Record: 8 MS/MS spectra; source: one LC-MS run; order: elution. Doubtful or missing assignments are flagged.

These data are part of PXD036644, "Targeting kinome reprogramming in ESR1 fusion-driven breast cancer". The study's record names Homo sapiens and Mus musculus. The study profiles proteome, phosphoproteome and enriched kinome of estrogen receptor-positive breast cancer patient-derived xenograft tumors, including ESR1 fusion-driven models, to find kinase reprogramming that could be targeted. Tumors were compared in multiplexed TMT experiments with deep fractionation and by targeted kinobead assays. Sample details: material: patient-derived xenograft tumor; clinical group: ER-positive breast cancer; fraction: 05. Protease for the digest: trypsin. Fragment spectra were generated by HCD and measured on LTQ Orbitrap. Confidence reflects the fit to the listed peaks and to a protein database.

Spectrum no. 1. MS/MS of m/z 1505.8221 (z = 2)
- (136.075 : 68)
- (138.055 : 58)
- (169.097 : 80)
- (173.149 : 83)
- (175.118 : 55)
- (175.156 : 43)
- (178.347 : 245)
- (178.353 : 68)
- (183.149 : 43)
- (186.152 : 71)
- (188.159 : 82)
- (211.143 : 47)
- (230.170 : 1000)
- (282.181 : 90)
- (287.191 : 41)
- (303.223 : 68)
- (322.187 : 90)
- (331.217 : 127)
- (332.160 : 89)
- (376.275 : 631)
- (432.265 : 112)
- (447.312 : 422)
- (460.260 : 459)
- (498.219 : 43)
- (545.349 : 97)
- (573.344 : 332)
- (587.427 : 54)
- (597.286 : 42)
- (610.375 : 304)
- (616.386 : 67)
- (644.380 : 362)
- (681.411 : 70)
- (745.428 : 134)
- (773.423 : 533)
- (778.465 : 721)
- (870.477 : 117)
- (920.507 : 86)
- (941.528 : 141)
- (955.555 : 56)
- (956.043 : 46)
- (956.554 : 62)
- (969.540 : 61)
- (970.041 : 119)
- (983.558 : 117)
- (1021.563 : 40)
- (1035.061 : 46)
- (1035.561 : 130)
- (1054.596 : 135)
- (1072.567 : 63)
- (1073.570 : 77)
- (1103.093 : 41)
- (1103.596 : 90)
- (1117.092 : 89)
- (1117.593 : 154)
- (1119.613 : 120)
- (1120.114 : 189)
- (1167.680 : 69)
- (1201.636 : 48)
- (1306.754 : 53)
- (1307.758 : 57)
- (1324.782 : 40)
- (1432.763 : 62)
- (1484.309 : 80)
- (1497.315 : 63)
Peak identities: 376.275 is y1, 447.312 is y2, 610.375 is y3, 681.411 is y4, 778.465 is y5, 941.528 is y6, 1072.567 is y7, 331.217 is b1, 460.260 is b2, 573.344 is b3, 644.380 is b4, 773.423 is b5, 870.477 is b6, 983.558 is b7, 1054.596 is b8, 1167.680 is b9, 969.540 is b16++, 1035.061 is b17++, 1306.754 is b10-NH3, 303.223 is a1, 432.265 is a2, 545.349 is a3, 616.386 is a4, 745.428 is a5, 169.097 is PA internal, 183.149 is PI-CO internal, 211.143 is PI internal, 282.181 is PIA internal, 332.160 is YPA internal, 136.075 is imm. Y, 230.170 is cleaved tag, 970.041 is b16++ isotope, 1035.561 is b17++ isotope, 1073.570 is y7 isotope, 1307.758 is b10-NH3 isotope
Candidate sequences:
1. [TMT6plex]-TELAEPIAIRPTSETVMYPAYAK[TMT6plex] selected as M+1, probability 0.99

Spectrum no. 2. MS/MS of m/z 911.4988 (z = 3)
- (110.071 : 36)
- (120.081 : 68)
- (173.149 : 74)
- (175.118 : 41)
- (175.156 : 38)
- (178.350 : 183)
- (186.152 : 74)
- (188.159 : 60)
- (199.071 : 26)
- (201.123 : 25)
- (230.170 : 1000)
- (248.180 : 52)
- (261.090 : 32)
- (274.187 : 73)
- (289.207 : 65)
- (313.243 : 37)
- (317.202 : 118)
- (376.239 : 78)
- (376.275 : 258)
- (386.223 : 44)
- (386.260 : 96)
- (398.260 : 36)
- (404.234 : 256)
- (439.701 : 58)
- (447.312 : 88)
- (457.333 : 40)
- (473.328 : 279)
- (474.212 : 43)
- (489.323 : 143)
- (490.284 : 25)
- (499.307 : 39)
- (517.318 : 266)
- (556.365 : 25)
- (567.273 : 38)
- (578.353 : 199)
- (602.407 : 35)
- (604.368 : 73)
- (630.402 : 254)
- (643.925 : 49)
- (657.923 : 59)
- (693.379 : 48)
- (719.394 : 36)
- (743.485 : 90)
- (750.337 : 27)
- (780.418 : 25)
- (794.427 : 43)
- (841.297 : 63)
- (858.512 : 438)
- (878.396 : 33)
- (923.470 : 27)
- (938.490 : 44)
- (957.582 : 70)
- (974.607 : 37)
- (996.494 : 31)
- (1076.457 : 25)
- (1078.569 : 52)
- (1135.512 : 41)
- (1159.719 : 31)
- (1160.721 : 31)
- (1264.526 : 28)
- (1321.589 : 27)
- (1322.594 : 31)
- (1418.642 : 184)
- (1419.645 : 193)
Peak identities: 376.275 is y1, 447.312 is y2, 578.353 is y3, 693.379 is y4, 794.427 is y5, 923.470 is y6, 1135.512 is y8, 1321.589 is y9, 1418.642 is y10, 317.202 is b1, 404.234 is b2, 517.318 is b3, 630.402 is b4, 743.485 is b5, 858.512 is b6, 957.582 is b7, 657.923 is b8++, 386.223 is b2-H2O, 499.307 is b3-H2O, 289.207 is a1, 376.239 is a2, 489.323 is a3, 602.407 is a4, 201.123 is SI internal, 457.333 is VK[TMT6plex] internal, 230.170 is cleaved tag, 1322.594 is y9 isotope, 1419.645 is y10 isotope
Candidate sequences:
1. [TMT6plex]-SSILLDVK[TMT6plex]PWDD[Dehydrated]ETDMAK[TMT6plex], probability 0.45
2. [TMT6plex]-SSILLDVK[TMT6plex]PWD[Dehydrated]DETDMAK[TMT6plex], probability 0.45

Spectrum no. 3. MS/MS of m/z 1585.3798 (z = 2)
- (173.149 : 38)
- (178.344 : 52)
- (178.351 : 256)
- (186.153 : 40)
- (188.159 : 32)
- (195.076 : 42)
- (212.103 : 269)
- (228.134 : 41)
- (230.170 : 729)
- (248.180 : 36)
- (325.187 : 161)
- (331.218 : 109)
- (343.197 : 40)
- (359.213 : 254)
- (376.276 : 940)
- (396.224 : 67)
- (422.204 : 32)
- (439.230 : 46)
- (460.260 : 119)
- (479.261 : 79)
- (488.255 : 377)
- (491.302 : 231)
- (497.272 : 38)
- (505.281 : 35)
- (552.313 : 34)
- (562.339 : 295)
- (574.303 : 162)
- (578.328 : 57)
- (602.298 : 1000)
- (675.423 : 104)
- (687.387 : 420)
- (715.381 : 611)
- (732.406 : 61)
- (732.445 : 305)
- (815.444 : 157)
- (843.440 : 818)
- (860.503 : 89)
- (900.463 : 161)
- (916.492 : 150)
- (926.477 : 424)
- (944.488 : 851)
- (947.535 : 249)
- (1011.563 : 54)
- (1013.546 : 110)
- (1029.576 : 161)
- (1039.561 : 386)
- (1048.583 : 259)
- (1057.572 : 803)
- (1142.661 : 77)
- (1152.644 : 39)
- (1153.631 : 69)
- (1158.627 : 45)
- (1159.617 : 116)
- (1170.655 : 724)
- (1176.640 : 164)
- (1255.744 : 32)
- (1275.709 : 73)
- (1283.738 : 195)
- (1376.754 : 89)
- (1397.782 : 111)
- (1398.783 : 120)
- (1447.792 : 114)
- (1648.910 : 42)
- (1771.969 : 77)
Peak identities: 376.276 is y1, 491.302 is y2, 562.339 is y3, 675.423 is y4, 732.445 is y5, 860.503 is y6, 947.535 is y7, 1048.583 is y8, 1176.640 is y9, 1275.709 is y10, 1376.754 is y11, 1447.792 is y12, 1771.969 is y15, 359.213 is b1, 488.255 is b2, 602.298 is b3, 715.381 is b4, 843.440 is b5, 944.488 is b6, 1057.572 is b7, 1170.655 is b8, 1283.738 is b9, 1397.782 is b10, 1158.627 is y9-H2O, 1159.617 is y9-NH3, 926.477 is b6-H2O, 1039.561 is b7-H2O, 1152.644 is b8-H2O, 1153.631 is b8-NH3, 331.218 is a1, 460.260 is a2, 574.303 is a3, 687.387 is a4, 815.444 is a5, 916.492 is a6, 1029.576 is a7, 1142.661 is a8, 1255.744 is a9, 212.103 is NP internal, 228.134 is NI internal, 325.187 is INP internal, 343.197 is IQT internal, 396.224 is PNIA internal, 439.230 is INPN internal, 497.272 is PNIAT internal, 230.170 is cleaved tag, 1398.783 is b10 isotope
Candidate sequences:
1. [TMT6plex]-EENIQTLLINPNIATVQTSQGLADK[TMT6plex] selected as M+1, probability 0.99

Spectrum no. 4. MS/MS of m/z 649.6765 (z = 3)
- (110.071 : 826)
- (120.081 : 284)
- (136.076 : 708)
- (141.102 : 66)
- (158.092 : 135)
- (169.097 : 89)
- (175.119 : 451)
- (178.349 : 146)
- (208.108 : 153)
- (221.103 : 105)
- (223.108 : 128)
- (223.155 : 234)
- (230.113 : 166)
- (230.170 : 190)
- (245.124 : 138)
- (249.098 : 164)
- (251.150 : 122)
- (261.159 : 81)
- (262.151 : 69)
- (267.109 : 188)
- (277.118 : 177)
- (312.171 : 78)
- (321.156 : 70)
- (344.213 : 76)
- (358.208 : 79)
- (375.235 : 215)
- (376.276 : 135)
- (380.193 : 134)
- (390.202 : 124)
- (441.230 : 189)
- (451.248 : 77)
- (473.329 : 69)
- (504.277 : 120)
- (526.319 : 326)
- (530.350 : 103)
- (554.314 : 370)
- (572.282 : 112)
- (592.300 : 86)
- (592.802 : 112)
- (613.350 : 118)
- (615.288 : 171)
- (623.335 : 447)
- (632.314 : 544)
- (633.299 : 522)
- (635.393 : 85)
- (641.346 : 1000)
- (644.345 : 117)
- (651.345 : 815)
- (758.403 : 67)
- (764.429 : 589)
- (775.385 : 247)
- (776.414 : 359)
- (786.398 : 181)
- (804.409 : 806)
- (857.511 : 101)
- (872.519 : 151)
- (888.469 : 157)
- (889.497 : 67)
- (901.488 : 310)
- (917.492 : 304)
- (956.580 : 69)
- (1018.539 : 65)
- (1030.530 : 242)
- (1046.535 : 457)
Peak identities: 175.119 is y1, 262.151 is y2, 375.235 is y3, 504.277 is y4, 651.345 is y5, 764.429 is y6, 901.488 is y7, 451.248 is y7++, 1030.530 is y8, 441.230 is b2, 554.314 is b3, 641.346 is b4, 804.409 is b5, 917.492 is b6, 1046.535 is b7, 592.300 is b8++, 158.092 is y1-NH3, 245.124 is y2-NH3, 358.208 is y3-NH3, 623.335 is b4-H2O, 786.398 is b5-H2O, 526.319 is a3, 613.350 is a4, 776.414 is a5, 889.497 is a6, 1018.539 is a7, 223.155 is HI-CO internal, 249.098 is EH-H2O internal, 251.150 is HI internal, 261.159 is IF internal, 267.109 is EH internal, 277.118 is FE internal, 380.193 is IEH internal, 390.202 is IFE internal, 110.071 is imm. H, 120.081 is imm. F, 136.076 is imm. Y, 230.170 is cleaved tag, 592.802 is b8++ isotope
Candidate sequences:
1. [TMT6plex]-D[Dehydrated]NLSYIEHIFEISR, probability 0.85

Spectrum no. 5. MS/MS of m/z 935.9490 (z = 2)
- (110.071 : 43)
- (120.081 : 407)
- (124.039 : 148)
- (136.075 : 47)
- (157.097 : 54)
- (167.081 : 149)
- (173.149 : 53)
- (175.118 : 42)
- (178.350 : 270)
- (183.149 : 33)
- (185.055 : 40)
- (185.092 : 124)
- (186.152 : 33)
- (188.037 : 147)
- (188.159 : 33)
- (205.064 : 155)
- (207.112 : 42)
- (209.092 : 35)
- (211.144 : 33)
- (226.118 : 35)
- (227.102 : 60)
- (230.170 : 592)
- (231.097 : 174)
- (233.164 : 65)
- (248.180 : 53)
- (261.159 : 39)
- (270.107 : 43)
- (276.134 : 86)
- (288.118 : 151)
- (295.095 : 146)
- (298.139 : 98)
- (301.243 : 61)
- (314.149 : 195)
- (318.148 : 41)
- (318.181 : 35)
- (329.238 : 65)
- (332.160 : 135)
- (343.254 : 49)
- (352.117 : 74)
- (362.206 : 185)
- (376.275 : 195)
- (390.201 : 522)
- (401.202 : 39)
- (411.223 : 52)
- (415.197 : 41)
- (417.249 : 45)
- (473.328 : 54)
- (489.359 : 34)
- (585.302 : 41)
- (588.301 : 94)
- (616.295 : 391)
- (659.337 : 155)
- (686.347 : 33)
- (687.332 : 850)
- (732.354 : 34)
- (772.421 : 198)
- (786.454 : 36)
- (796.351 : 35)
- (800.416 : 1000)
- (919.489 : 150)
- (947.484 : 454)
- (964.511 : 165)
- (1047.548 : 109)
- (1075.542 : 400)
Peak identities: 295.095 is y2, 352.117 is y3, 796.351 is y7, 390.201 is b1, 616.295 is b3, 687.332 is b4, 800.416 is b5, 947.484 is b6, 1075.542 is b7, 231.097 is y2-CH4SO, 288.118 is y3-CH4SO, 401.202 is y4-CH4SO, 732.354 is y7-CH4SO, 362.206 is a1, 588.301 is a3, 659.337 is a4, 772.421 is a5, 919.489 is a6, 1047.548 is a7, 157.097 is PS-CO internal, 167.081 is PS-H2O internal, 185.092 is PS internal, 205.064 is GM[Oxidation] internal, 209.092 is PE-H2O internal, 226.118 is QP internal, 227.102 is PE internal, 233.164 is LF-CO internal, 261.159 is LF internal, 276.134 is FQ internal, 298.139 is PEA internal, 314.149 is PSF-H2O internal, 318.148 is LGM[Oxidation] internal, 318.181 is FLG internal, 332.160 is PSF internal, 411.223 is PEAL internal, 686.347 is PEALFQ internal, 120.081 is imm. F, 230.170 is cleaved tag
Candidate sequences:
1. [TMT6plex]-C[Carbamidomethyl]PEALFQPSFLGM[Oxidation]E, probability 0.99

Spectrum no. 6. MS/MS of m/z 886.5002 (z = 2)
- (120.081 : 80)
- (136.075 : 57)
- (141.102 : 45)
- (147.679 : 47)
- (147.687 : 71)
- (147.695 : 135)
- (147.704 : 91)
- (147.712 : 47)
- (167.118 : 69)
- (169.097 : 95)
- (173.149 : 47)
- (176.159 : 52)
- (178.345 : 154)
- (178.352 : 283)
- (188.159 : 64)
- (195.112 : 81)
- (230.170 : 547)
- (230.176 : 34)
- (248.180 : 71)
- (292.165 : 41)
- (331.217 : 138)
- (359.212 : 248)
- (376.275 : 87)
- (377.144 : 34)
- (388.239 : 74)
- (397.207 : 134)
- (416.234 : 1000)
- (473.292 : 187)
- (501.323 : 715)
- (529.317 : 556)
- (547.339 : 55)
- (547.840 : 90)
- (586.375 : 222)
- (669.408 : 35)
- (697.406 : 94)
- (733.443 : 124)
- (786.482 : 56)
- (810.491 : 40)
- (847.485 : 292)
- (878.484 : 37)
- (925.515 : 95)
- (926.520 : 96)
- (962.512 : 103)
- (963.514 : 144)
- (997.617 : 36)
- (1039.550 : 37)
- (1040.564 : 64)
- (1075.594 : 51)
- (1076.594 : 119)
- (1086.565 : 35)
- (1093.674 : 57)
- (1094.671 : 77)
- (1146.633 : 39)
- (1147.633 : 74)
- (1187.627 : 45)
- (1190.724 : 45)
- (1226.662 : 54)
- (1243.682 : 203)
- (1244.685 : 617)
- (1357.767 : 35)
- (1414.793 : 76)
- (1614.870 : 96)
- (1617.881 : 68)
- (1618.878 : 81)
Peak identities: 376.275 is y1, 473.292 is y2, 586.375 is y3, 733.443 is y4, 847.485 is y5, 962.512 is y6, 1075.594 is y7, 1146.633 is y8, 1243.682 is y9, 359.212 is b1, 416.234 is b2, 529.317 is b3, 697.406 is b5, 810.491 is b6, 925.515 is b7, 1226.662 is y9-NH3, 331.217 is a1, 388.239 is a2, 501.323 is a3, 669.408 is a5, 141.102 is PA-CO internal, 169.097 is PA internal, 377.144 is DNF internal, 397.207 is PALD internal, 120.081 is imm. F, 230.170 is cleaved tag, 926.520 is b7 isotope
Candidate sequences:
1. [TMT6plex]-EGIPALDNFLD[Dehydrated]K[TMT6plex], probability 0.90

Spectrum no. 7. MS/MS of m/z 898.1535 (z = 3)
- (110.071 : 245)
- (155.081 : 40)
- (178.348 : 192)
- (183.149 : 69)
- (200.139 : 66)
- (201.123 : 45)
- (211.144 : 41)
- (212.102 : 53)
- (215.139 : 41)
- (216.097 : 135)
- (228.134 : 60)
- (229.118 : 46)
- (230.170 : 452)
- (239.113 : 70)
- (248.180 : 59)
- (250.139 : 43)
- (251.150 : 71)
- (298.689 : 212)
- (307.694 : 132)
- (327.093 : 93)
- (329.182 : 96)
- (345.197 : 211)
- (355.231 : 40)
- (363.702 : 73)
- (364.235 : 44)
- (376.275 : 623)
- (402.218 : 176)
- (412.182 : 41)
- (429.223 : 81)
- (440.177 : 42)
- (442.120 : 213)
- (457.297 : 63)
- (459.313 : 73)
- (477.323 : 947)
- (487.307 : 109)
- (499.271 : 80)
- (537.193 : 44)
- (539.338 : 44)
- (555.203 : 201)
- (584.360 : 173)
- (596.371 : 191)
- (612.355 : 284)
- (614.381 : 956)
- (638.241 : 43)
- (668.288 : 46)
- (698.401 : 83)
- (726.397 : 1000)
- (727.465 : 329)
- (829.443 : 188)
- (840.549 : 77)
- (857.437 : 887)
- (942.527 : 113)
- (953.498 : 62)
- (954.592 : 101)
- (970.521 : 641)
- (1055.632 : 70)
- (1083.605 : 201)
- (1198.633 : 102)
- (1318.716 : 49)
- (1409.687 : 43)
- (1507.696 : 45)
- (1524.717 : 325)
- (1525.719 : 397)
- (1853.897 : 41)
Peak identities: 376.275 is y1, 477.323 is y2, 614.381 is y3, 307.694 is y3++, 727.465 is y4, 364.235 is y4++, 840.549 is y5, 954.592 is y6, 1055.632 is y7, 345.197 is b1, 402.218 is b2, 499.271 is b3, 612.355 is b4, 726.397 is b5, 857.437 is b6, 970.521 is b7, 1083.605 is b8, 1198.633 is b9, 1409.687 is b12, 1524.717 is b13, 459.313 is y2-H2O, 596.371 is y3-H2O, 298.689 is y3-H2O++, 355.231 is y4-H2O++, 953.498 is b7-NH3, 1507.696 is b13-NH3, 584.360 is a4, 698.401 is a5, 829.443 is a6, 942.527 is a7, 155.081 is GP internal, 183.149 is PL-CO internal, 200.139 is LN-CO internal, 201.123 is LD-CO internal, 211.144 is PL internal, 215.139 is LT internal, 216.097 is TN internal, 228.134 is LN internal, 229.118 is LD internal, 239.113 is HT internal, 251.150 is IH internal, 327.093 is DD[Dehydrated]GG internal, 329.182 is LTN internal, 110.071 is imm. H, 230.170 is cleaved tag, 1525.719 is b13 isotope
Candidate sequences:
1. [TMT6plex]-DGPLNMILDD[Dehydrated]GGDLTNLIHTK[TMT6plex], probability 0.60
2. [TMT6plex]-DGPLNMILDDGGD[Dehydrated]LTNLIHTK[TMT6plex], probability 0.20

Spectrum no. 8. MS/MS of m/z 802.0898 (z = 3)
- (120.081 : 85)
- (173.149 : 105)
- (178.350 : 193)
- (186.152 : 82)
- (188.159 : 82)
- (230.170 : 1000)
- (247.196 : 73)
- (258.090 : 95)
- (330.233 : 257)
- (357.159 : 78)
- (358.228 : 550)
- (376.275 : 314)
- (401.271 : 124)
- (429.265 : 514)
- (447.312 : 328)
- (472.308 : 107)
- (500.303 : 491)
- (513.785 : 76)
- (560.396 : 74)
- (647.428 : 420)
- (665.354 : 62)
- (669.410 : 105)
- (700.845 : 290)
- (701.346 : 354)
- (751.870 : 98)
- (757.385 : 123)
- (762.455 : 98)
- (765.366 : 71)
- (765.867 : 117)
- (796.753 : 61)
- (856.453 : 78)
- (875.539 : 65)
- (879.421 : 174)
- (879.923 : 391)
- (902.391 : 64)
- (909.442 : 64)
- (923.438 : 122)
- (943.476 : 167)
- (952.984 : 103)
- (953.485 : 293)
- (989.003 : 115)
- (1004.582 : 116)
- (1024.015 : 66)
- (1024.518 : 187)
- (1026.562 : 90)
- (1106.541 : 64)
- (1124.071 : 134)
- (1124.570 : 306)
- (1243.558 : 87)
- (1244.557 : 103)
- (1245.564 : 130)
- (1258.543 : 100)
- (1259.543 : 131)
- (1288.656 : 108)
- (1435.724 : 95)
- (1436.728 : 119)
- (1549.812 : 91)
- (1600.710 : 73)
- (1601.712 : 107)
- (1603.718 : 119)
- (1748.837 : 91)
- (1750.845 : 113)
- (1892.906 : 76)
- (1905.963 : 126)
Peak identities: 376.275 is y1, 447.312 is y2, 560.396 is y3, 647.428 is y4, 762.455 is y5, 875.539 is y6, 1004.582 is y7, 1288.656 is y9, 1435.724 is y10, 952.984 is y14++, 1024.015 is y16++, 358.228 is b1, 429.265 is b2, 500.303 is b3, 757.385 is b5, 856.453 is b6, 1124.570 is y8-NH3, 330.233 is a1, 401.271 is a2, 472.308 is a3, 258.090 is PC[Carbamidomethyl] internal, 357.159 is PC[Carbamidomethyl]V internal, 120.081 is imm. F, 230.170 is cleaved tag, 1436.728 is y10 isotope
Candidate sequences:
1. [TMT6plex]-QAAPC[Carbamidomethyl]VLFFDELDSIAK[TMT6plex] + a sodium ion in place of a proton (+21.982 Da) (site open), probability 0.90